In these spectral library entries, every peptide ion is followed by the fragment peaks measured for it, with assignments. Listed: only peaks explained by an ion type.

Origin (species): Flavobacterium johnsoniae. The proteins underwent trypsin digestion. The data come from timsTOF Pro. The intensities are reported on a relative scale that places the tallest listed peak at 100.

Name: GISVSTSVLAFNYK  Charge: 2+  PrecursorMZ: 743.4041
1315.7057, 4% "y12" | 1159.6194, 40% "b12-NH3" | 1129.5919, 44% "y10" | 1112.5543, 9% "y10-NH3" | 1042.5521, 82% "y9" | 941.5096, 36% "y8" | 854.4749, 35% "y7" | 844.4628, 11% "b9"
755.4092, 100% "y6" | 738.3923, 15% "y6-NH3" | 642.3315, 87% "y5" | 556.2932, 20% "y10-H2O 2+" | 444.2385, 25% "b5" | 426.2384, 9% "b5-H2O" | 416.2513, 11% "a5" | 240.1331, 21% "b3-H2O"
ID confidence: confident, 99%

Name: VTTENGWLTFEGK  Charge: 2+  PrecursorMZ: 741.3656
1382.6578, 57% "y12" | 1281.6047, 16% "y11" | 1180.5554, 37% "y10" | 1162.5302, 11% "y10-H2O" | 1131.5342, 16% "b10-H2O" | 1051.5262, 100% "y9" | 1033.5262, 11% "y9-H2O" | 985.4518, 10% "b9-NH3"
937.4772, 67% "y8" | 901.4451, 10% "b8" | 880.4619, 46% "y7" | 732.8605, 19% "prec-NH3 2+" | 694.3772, 53% "y6" | 632.7976, 25% "y11-NH3 2+" | 602.2898, 13% "b6" | 585.2430, 10% "b6-NH3"
581.2942, 85% "y5" | 528.2379, 14% "b5-NH3" | 480.2502, 28% "y4" | 431.2103, 24% "b4" | 402.1639, 9% "TENG internal" | 333.1774, 26% "y3"
ID confidence: confident, 99%

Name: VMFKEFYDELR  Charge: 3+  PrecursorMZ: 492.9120
971.4561, 100% "y7" | 927.4459, 9% "b7-H2O" | 842.4006, 29% "y6" | 695.3409, 20% "y5" | 623.8118, 23% "y9 2+" | 550.2778, 15% "y8 2+" | 532.2696, 19% "y4" | 417.2469, 7% "y3"
350.1924, 13% "a3"
ID confidence: confident, 99%

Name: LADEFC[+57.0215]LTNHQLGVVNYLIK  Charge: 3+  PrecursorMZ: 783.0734
2347.2122, 100% "prec" | 2234.1394, 20% "y19" | 2163.0923, 76% "y18" | 2048.0449, 13% "y17" | 1919.0299, 30% "y16" | 1771.9502, 10% "y15" | 1611.9293, 7% "y14" | 1146.6935, 2% "y10"
1074.0430, 3% "y18-NH3 2+ 13C" | 1073.5477, 2% "y18-NH3 2+" | 1024.5546, 3% "y17 2+" | 987.9785, 2% "b17 2+" | 906.4392, 2% "b16 2+" | 905.5533, 14% "y8" | 849.3798, 2% "b7" | 848.5125, 2% "y7"
799.8885, 2% "b14 2+" | 777.0758, 4% "prec-H2O 3+" | 749.9180, 4% "y13 2+" | 749.4579, 5% "y6" | 736.3003, 4% "b6" | 665.2969, 2% "b11 2+" | 650.3796, 2% "y5" | 565.3343, 2% "y10-NH3 2+"
536.3445, 2% "y4" | 411.1856, 5% "b4-H2O" | 392.1446, 2% "DEF internal" | 300.1506, 2% "b3" | 260.1955, 2% "y2"
ID confidence: confident, 99%

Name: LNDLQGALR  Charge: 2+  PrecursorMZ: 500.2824
886.4752, 30% "y8" | 869.4478, 15% "y8-NH3" | 772.4274, 100% "y7" | 755.4054, 24% "y7-NH3" | 712.3524, 2% "b7" | 657.4020, 58% "y6" | 584.3029, 7% "b5" | 566.2873, 3% "b5-H2O"
544.3206, 97% "y5" | 471.2198, 4% "NDLQ internal" | 439.2190, 15% "b4-NH3" | 416.2597, 77% "y4" | 359.2408, 7% "y3" | 343.1607, 15% "b3" | 326.1292, 4% "b3-NH3" | 325.1519, 2% "b3-H2O"
315.1619, 5% "a3" | 230.0744, 6% "ND internal"
ID confidence: confident, 99%